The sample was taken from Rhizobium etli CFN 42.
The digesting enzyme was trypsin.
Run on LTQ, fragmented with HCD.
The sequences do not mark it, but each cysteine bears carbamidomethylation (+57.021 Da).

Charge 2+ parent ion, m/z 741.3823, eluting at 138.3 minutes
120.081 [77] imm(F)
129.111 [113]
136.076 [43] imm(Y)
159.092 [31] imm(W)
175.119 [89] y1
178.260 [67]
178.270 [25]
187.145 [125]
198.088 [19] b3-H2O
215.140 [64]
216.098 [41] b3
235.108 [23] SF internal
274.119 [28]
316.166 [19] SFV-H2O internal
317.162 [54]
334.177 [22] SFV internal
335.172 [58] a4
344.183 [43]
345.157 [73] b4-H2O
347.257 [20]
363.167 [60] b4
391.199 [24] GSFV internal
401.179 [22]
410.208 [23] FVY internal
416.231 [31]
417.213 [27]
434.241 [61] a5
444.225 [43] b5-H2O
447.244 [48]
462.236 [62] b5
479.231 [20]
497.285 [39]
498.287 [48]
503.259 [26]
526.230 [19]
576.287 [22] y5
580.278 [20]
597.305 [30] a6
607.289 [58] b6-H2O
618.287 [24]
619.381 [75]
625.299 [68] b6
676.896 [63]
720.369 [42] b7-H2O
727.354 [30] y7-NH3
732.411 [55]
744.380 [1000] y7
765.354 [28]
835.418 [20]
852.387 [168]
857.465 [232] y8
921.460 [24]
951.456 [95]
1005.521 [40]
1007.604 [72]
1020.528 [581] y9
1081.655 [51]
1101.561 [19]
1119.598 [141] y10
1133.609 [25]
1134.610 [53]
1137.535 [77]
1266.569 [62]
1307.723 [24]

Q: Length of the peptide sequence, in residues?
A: Peptide length = 14 residues.

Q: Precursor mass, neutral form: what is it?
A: 1480.750 Da, calculated as (m/z − 1.00728) × 2.

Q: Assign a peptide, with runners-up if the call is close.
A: AGSFVYIPAGSAWR
Estimated confidence: 99%

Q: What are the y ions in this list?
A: y1, y5, y7, y8, y9 and y10.

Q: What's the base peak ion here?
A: mz=744.380; ion=y7; description=the last 7 residues (PAGSAWR), charge 1+